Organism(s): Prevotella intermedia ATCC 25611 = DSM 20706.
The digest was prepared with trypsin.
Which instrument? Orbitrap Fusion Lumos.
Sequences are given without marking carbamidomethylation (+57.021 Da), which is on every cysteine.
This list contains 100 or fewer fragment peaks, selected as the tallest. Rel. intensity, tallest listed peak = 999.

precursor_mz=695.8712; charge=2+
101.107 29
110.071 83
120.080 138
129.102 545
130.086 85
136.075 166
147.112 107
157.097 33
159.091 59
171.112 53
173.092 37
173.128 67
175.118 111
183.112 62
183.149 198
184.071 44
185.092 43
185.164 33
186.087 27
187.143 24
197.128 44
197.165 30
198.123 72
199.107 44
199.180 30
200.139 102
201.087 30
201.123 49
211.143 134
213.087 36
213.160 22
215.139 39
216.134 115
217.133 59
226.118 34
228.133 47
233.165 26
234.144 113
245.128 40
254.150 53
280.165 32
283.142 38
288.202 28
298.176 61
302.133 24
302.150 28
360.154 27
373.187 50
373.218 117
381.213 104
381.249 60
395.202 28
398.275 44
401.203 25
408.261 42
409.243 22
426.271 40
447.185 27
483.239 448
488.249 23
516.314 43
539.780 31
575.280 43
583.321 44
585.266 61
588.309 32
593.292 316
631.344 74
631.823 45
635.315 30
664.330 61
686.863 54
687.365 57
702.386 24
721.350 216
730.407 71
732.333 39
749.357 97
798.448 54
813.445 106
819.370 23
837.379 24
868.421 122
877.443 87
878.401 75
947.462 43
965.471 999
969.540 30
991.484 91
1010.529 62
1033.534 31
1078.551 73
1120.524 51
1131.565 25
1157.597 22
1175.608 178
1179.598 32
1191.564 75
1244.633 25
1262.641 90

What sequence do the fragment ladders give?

Precursor m/z 695.8712, charge 2+, neutral mass 1389.728 Da.

Start at 19.018 (water plus a proton) and follow the y series from the C-terminus:
y1 147.112: +128.094 = K
y2 234.144: +87.032 = S
y3 381.213: +147.069 = F
y5 593.292: +212.079 = a gap consistent with D + P
y6 664.330: +71.038 = A
y7 721.350: +57.020 = G
y8 868.421: +147.071 = F
y9 965.471: +97.050 = P
y10 1078.551: +113.080 = L/I
y11 1175.608: +97.057 = P
y12 1262.641: +87.033 = S
Between the last y ion and the whole peptide (MH+): 128.09 = K

Take a proton (1.007) as the start and read the b series from the N-terminus:
b2 216.134: +215.127 = a gap consistent with K + S
b4 426.271: +210.137 = a gap consistent with L/I + P
b? 798.448: +372.177 = perhaps W + W
b? 1010.529: +212.081 = a gap consistent with D + P
b? 1157.597: +147.068 = F
b? 1244.633: +87.036 = S
Interval from the last b ion to the full peptide (MH+ less H2O): 128.09 = K

So far the sequence reads KSPLPFGA{212.081}FSK, with masses in place of the unread parts. Each L may be isoleucine.

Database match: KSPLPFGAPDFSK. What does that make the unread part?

PD accounts for the 212.081 gap (calc. 212.080).
The whole peptide comes to 1389.729 Da, against 1389.728 measured.

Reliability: very high
Fragment annotation: 101.107: a1; 120.080: immonium F; 129.102: y1-H2O; 130.086: y1-NH3; 147.112: y1; 157.097: internal-SP-CO; 183.149: internal-PL-CO; 185.092: internal-SP; 198.123: b2-H2O; 199.107: b2-NH3; 211.143: internal-PL; 213.087: internal-PD; 216.134: b2; 217.133: internal-PF-CO; 226.118: internal-GAP; 234.144: y2; 245.128: internal-PF; 280.165: internal-SPL-H2O; 298.176: internal-SPL; 302.150: internal-PFG; 360.154: internal-PDF; 373.187: internal-PFGA; 381.213: y3; 398.275: a4; 408.261: b4-H2O; 409.243: b4-NH3; 426.271: b4; 447.185: internal-PDFS; 483.239: y9++; 539.780: y10++; 575.280: y5-H2O; 583.321: internal-PLPFGA; 585.266: internal-PFGAPD; 588.309: y11++; 593.292: y5; 631.823: y12++; 664.330: y6; 686.863: p-H2O++; 687.365: p-H2O++ isotope; 721.350: y7; 798.448: b8; 868.421: y8; 947.462: y9-H2O; 965.471: y9; 1010.529: b10; 1078.551: y10; 1157.597: b11; 1175.608: y11; 1244.633: b12; 1262.641: y12